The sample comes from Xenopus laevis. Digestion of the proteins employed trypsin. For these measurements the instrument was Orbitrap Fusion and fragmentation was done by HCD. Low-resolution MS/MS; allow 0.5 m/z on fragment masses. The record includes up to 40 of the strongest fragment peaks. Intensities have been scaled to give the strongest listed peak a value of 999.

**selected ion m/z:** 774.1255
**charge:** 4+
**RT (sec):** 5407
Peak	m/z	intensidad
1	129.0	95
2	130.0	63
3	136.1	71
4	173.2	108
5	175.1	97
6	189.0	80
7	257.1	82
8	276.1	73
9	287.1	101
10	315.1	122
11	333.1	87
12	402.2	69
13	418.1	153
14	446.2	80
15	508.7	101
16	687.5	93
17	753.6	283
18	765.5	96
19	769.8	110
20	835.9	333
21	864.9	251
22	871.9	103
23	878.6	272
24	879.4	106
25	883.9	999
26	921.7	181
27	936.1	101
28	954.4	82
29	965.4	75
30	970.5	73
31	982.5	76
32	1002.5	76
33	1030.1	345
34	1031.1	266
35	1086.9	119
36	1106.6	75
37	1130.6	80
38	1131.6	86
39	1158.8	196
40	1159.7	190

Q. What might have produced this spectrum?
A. MGSGIGSGMGSLGMDHISSSIDRIVASSLDR
ID confidence: 99%
Could also be: none found

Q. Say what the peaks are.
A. 175.1 is y1, 189.0 is b2, 276.1 is b3, 315.1 is b4-H2O, 333.1 is b4, 418.1 is a5 or b10^2+, 446.2 is b5, 753.6 is y14^2+, 769.8 is precursor-H2O^4+, 835.9 is y24^3+, 878.6 is y16^2+, 936.1 is y17^2+, 1030.1 is y19^2+, 1086.9 is y20^2+, 1130.6 is y21^2+, 1131.6 is y10, 1158.8 is y22^2+